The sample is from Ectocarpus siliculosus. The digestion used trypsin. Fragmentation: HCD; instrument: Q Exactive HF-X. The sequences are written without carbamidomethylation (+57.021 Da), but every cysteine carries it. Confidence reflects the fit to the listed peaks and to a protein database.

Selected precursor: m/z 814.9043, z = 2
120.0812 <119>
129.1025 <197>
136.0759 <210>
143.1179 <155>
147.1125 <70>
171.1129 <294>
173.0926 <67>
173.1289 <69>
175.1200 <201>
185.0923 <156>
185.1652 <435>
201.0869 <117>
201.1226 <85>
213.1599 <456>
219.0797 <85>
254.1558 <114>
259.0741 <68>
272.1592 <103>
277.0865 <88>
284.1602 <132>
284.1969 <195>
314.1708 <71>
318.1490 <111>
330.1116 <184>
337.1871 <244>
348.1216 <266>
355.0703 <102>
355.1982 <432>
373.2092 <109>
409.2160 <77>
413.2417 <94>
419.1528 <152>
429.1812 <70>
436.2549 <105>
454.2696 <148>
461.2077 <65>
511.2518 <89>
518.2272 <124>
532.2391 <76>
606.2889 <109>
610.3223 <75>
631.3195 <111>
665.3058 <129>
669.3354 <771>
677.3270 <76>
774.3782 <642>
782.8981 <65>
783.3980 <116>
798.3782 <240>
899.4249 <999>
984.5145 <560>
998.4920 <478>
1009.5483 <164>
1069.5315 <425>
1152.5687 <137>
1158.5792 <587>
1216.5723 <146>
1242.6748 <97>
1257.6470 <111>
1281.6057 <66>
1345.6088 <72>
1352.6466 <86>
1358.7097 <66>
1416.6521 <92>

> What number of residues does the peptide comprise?
Length: 14 residues.

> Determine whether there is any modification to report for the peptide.
Yes. Modification list: oxidation on M5.

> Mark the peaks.
175.1200: y1, 409.2160: y3, 669.3354: y5, 798.3782: y6, 899.4249: y7, 998.4920: y8, 1069.5315: y9, 1216.5723: y10, 1345.6088: y11, 1416.6521: y12, 213.1599: b2, 284.1969: b3, 413.2417: b4, 631.3195: b6, 1152.5687: y10-CH4SO, 1281.6057: y11-CH4SO, 1352.6466: y12-CH4SO, 185.1652: a2, 143.1179: internal AV-CO, 171.1129: internal AV, 173.0926: internal AE-CO, 173.1289: internal VT-CO, 201.0869: internal AE, 201.1226: internal VT, 219.0797: internal M[+15.9949]A, 259.0741: internal EM[+15.9949]-H2O, 272.1592: internal AVT, 277.0865: internal EM[+15.9949], 314.1708: internal LAE, 318.1490: internal M[+15.9949]AV, 330.1116: internal AEM[+15.9949]-H2O, 348.1216: internal AEM[+15.9949], 461.2077: internal LAEM[+15.9949], 120.0812: Imm-F, 136.0759: Imm-Y

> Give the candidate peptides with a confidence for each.
VLAEM[+15.9949]AVTEPYSFR, high

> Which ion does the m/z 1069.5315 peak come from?
It is y9 at m/z 1069.5315: the last 9 residues (AVTEPYSFR), charge 1+.

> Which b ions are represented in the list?
b2, b3, b4 and b6.

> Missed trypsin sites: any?
No missed cleavages.